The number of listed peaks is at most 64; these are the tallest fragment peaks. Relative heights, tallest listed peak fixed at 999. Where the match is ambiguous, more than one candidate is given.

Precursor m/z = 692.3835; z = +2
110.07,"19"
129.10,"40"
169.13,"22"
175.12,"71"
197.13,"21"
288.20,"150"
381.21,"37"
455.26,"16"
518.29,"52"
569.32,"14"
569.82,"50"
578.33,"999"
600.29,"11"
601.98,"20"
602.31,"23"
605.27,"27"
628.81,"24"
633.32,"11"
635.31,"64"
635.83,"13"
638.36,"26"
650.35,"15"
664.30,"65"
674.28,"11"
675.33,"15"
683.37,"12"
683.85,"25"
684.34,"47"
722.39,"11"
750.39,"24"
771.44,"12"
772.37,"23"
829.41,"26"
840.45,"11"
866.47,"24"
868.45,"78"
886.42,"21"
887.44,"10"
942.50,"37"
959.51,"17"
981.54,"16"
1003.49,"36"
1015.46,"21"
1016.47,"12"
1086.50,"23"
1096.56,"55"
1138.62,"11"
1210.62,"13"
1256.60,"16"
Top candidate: IDPVIGRDTEIR
Chance of being right: 99%
Molecular formula: C59H102N18O20; Monoisotopic mass: 1382.7518 Da; Error: +0.5 ppm; Share of listed intensity explained: 65%; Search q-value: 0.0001; Protein match: Chaperone protein ClpB (clpB, B2UQD4); Location: 176-187; Species: Akkermansia muciniphila
What each peak is: 169.13 int. PV-CO; 175.12 y1; 197.13 int. PV; 288.20 y2; 518.29 y4; 569.32 y10-H2O++; 569.82 y10-NH3++; 578.33 y10++; 633.32 y5; 638.36 int. PVIGRD; 829.41 y7-NH3; 866.47 b8; 942.50 y8-NH3; 1096.56 b10; 1138.62 y10-NH3

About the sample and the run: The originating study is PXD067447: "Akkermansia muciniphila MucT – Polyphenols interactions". Source species: Akkermansia muciniphila ATCC BAA-835. The sample: strain: MucT (ATCC BAA-835); material: cells; medium: basal medium; treatment: vehicle control; time: 12 h. Digestion: trypsin. Acquired on Orbitrap Exploris 480 with HCD.